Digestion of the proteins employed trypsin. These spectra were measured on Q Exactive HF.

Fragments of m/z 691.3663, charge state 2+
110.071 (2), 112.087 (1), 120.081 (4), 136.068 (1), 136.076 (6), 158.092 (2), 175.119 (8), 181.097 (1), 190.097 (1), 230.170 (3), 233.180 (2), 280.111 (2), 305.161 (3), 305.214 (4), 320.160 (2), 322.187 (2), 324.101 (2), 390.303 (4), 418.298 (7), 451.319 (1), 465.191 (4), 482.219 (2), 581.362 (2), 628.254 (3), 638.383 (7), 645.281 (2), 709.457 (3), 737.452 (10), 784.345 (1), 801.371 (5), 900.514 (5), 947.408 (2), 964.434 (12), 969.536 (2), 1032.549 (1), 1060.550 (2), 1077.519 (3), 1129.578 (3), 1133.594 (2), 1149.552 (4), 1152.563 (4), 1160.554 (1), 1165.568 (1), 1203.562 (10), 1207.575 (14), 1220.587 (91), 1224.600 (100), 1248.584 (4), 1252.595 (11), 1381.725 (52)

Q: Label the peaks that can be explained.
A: 175.119 [y1]; 322.187 [y2]; 482.219 [y3]; 645.281 [y4]; 801.371 [y6]; 964.434 [y7]; 418.298 [b1]; 581.362 [b2]; 638.383 [b3]; 737.452 [b4]; 900.514 [b5]; 1060.550 [b6]; 158.092 [y1-17]; 305.161 [y2-17]; 465.191 [y3-17]; 628.254 [y4-17]; 784.345 [y6-17]; 947.408 [y7-17]; 390.303 [a1]; 709.457 [a4]; 1032.549 [a6]; 1381.725 [precursor]; 320.160 [internal YGV]; 112.087 [R-17 immonium]; 120.081 [F immonium]; 136.076 [Y immonium]; 305.214 [intact tag]

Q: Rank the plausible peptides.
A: [TMTpro]-LYGVYC[Carbamidomethyl]FR
Estimated probability: 0.99

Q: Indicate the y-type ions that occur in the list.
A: y1, y2, y3, y4, y6 and y7.